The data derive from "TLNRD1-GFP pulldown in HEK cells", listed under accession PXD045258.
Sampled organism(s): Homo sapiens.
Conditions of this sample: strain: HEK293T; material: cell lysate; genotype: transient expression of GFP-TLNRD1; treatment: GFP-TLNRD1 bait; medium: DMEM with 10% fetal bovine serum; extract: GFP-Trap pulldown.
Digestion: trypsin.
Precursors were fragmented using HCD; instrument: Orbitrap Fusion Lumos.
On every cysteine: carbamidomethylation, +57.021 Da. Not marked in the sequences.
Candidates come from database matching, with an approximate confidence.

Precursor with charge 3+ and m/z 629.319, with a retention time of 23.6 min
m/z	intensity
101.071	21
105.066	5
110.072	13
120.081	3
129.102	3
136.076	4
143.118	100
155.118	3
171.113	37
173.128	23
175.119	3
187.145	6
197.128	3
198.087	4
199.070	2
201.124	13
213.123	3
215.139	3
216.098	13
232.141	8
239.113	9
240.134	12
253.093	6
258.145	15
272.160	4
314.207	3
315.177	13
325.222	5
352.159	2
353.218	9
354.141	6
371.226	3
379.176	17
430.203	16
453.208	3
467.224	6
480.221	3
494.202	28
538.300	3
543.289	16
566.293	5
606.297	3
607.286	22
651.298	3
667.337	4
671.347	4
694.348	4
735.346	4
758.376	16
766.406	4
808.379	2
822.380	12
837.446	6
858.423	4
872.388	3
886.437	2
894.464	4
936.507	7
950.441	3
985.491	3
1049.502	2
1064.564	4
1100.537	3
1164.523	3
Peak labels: 101.071 is Q immonium, 110.072 is H immonium, 143.118 is a2, 171.113 is b2, 173.128 is LS-CO internal, 175.119 is y1, 187.145 is LT-CO internal, 197.128 is LT-H2O internal, 198.087 is QS-H2O internal, 201.124 is LS internal, 215.139 is LT internal, 216.098 is QS internal, 232.141 is y2, 239.113 is TH internal, 240.134 is b3-H2O, 253.093 is HD internal, 258.145 is b3, 314.207 is LSI internal, 315.177 is y3-CH4SO, 352.159 is HDV internal, 353.218 is b4-H2O, 354.141 is THD internal, 371.226 is b4, 379.176 is y3, 430.203 is y4-CH4SO, 453.208 is THDV internal, 467.224 is LTHD internal, 480.221 is HDVQ internal, 494.202 is y4, 543.289 is y5-CH4SO, 607.286 is y5, 651.298 is y11^2+, 671.347 is y6-CH4SO, 735.346 is y6, 758.376 is y7-CH4SO, 822.380 is y7, 837.446 is b8, 858.423 is y15^2+, 886.437 is y8-CH4SO, 936.507 is b9, 950.441 is y8, 1049.502 is y9, 1064.564 is b10, 1100.537 is y10-CH4SO, 1164.523 is y10
Putative IDs:
* GLSILTHDVQSQLN(+0.98)M(+15.99)GR (confidence 99%)
Chemical formula: C78H132N24O28S
Calculated mass: 1884.9364 Da
Explained intensity: 88%
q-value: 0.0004
Source protein: Talin rod domain-containing protein 1 (TLNRD1, Q9H1K6)
Organism: Homo sapiens
Precursor neutral mass: 1884.935 Da
Stretches of unproven order: G1-L2, L5-T6